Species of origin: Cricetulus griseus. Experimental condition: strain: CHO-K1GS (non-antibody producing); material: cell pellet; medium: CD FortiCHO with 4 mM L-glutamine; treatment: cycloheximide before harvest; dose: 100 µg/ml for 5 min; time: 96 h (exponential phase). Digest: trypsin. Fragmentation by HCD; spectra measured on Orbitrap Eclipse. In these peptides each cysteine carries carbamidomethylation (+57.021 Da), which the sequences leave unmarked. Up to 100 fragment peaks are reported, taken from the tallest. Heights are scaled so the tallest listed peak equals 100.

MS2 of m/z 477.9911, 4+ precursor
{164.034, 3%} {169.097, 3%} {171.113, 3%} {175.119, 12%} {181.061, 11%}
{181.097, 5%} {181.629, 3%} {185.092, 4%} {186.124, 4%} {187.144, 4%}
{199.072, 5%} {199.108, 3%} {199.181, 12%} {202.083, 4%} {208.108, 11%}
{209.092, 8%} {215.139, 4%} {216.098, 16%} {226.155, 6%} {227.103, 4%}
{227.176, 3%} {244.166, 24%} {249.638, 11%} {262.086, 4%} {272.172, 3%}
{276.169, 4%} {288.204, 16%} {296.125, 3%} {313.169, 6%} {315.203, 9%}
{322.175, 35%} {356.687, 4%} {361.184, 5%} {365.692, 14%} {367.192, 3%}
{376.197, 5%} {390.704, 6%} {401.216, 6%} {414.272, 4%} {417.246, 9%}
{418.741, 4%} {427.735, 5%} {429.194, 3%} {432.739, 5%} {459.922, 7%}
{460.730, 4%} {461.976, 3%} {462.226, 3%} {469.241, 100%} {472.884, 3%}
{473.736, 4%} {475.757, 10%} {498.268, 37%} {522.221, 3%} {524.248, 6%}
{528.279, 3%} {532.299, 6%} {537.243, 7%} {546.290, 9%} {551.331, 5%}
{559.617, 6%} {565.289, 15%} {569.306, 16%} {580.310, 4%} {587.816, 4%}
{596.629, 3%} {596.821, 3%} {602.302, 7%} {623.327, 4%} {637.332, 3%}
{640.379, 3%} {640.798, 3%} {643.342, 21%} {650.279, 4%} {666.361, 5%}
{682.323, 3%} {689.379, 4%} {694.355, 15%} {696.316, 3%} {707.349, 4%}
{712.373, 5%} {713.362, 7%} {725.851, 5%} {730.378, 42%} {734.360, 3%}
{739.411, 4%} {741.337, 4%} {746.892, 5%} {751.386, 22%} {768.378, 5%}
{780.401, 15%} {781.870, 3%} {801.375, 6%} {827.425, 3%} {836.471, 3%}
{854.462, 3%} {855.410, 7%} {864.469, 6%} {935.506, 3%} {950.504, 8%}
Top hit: SQSNDGKELGINDHVAPK
Assignment confidence: firm
Modified residues: none; Calculated mass: 1907.9337 Da; Precursor mass error: +0.8 ppm; Bond coverage: 12 of 17; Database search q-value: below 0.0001; Precursor neutral mass: 1907.935 Da
What each peak is: [(244.166, "y2"), (315.203, "y3"), (414.272, "y4"), (551.331, "y5"), (276.169, "y5++"), (666.361, "y6"), (780.401, "y7"), (390.704, "y7++"), (950.504, "y9"), (475.757, "y9++"), (532.299, "y10++"), (596.821, "y11++"), (689.379, "y13++"), (459.922, "y13+++"), (746.892, "y14++"), (498.268, "y14+++"), (565.289, "y16+++"), (216.098, "b2"), (226.155, "y2-H2O"), (587.816, "y11-H2O++"), (199.072, "b2-NH3"), (473.736, "precursor-NH3++++")]